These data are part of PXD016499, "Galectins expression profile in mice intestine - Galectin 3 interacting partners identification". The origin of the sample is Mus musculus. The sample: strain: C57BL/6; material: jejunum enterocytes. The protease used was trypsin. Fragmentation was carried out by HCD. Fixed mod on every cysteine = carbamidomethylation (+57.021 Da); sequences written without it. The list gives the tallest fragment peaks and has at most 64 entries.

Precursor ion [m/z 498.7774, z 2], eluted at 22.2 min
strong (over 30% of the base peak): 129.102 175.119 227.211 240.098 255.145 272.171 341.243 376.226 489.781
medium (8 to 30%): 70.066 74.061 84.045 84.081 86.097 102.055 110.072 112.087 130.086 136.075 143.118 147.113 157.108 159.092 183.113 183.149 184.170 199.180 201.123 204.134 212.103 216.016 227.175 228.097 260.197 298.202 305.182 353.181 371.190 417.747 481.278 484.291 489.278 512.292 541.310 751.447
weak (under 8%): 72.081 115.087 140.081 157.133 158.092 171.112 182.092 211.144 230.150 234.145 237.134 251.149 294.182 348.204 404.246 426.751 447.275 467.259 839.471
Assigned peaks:
y(1) 147.113
y(2) 234.145
y(3) 305.182
y(4) 404.246
y(5) 541.310
y(7) 751.447
y(7)^2 376.226
y(8)^2 426.751
y(1)-H2O 129.102
y(1)-NH3 130.086
y(8)-H2O^2 417.747
b(3)-H2O 228.097
int(PLH) 348.204
int(PLHV) 447.275
P immonium 70.066
V immonium 72.081
T immonium 74.061
K-NH3 immonium 84.081
L/I immonium 86.097
H immonium 110.072
Ranking:
  GSTPLHVASK - 0.99
Calculated monoisotopic mass: 995.5400 Da
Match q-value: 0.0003
From protein: ARF GTPase-activating protein GIT2 (Git2, Q9JLQ2)
Order not fixed by the main ion series: G1-S2, P4-L5